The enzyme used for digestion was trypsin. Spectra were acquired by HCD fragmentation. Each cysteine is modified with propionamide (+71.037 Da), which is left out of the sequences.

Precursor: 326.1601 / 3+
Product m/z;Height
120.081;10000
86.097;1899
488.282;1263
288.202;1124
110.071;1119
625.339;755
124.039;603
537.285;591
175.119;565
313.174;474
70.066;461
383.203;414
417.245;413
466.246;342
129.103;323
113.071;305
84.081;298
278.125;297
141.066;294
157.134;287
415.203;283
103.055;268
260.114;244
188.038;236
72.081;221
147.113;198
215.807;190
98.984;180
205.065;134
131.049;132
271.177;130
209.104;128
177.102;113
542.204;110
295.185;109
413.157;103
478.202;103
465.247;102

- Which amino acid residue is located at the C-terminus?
  Arginine, written R.

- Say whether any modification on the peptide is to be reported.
  Yes, it bears oxidation on M3.

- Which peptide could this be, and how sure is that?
  FGM(ox)HAEIR
How sure: confident, 99%
Alternative assignments: none found

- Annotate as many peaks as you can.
  120.08 is immonium F, 86.10 is immonium L/I, 488.28 is y4, 288.20 is y2, 110.07 is immonium H, 625.34 is y5, 175.12 is y1, 313.17 is y5++, 383.20 is y7-CH4SO++, 417.25 is y3, 415.20 is y7++, 205.07 is int. GM(ox), 271.18 is y2-NH3, 209.10 is int. HA, 177.10 is a2, 413.16 is int. GM(ox)HA

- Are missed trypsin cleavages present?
  None present.

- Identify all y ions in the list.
  y1, y2, y3, y4, y5 and y7.